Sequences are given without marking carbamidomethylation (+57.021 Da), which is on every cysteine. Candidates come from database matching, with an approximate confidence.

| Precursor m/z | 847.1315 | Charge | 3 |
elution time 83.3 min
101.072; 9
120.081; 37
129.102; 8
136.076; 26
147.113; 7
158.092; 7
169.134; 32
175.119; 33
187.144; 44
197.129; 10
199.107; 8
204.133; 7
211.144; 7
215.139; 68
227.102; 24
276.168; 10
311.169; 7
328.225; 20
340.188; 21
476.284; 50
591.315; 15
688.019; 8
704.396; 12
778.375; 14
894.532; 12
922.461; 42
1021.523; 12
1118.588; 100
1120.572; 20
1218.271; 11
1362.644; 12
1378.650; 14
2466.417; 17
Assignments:
- 158.092: y1-NH3
- 175.119: y1
- 187.144: a2
- 197.129: b2-H2O
- 199.107: internal PE-CO
- 215.139: b2
- 227.102: internal PE
- 276.168: y2
- 328.225: b3
- 340.188: internal PEL
- 476.284: y4
- 591.315: y5
- 704.396: y6
- 894.532: b8
- 922.461: y8
- 1021.523: y9
- 1118.588: y10
- 1362.644: y12
Sequences that fit:
  TLILNPELIVADEPVSMIDLSTR 0.90
  TLILNPEIIVADEPVSMIDLSTR 0.10
Chemical formula: C112H191N27O37S; Cleavages seen: 12 of 22; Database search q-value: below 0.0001

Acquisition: The sample: material: cell pellet. Cleavage enzyme: trypsin. Spectrometer: Q Exactive.